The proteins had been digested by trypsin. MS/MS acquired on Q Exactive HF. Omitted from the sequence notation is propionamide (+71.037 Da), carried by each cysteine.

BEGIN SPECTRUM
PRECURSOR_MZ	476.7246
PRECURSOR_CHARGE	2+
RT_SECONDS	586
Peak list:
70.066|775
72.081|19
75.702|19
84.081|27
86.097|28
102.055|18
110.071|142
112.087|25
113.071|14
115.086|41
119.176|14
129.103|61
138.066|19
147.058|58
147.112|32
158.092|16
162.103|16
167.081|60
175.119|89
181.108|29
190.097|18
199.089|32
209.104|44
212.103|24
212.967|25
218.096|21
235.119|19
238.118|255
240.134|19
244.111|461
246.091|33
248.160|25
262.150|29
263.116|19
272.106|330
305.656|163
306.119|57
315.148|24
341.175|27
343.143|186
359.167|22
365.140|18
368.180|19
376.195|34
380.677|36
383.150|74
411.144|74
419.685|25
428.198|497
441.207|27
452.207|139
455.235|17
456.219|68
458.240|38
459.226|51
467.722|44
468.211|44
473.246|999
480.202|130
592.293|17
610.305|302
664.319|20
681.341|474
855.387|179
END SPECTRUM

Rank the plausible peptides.
1) PCAHPNSR [99%]

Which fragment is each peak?
y4 (473.25) | immonium P (70.07) | y7²⁺ (428.20) | y6 (681.34) | a2 (244.11) | b2 (272.11) | y5 (610.31) | b3 (343.14) | y7 (855.39) | y5²⁺ (305.66) | immonium H (110.07) | a4 (452.21) | b4 (480.20) | y1 (175.12) | int CAH (383.15) | y4-NH3 (456.22) | int AH (209.10) | prec-NH3²⁺ (468.21) | prec-H2O²⁺ (467.72) | y3 (376.20) | int CA (246.09) | int AH-CO (181.11) | y2 (262.15) | y6²⁺ (341.18) | immonium R-NH3 (112.09) | y7-NH3²⁺ (419.69) | int PN (212.10) | a3 (315.15) | y3-NH3 (359.17) | int CA-CO (218.10) | y6-NH3 (664.32) | int HP (235.12) | y5-H2O (592.29) | y4-H2O (455.24) | y1-NH3 (158.09)

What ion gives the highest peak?
The peak at m/z 473.246 is y4: the last 4 residues (PNSR), charge 1+.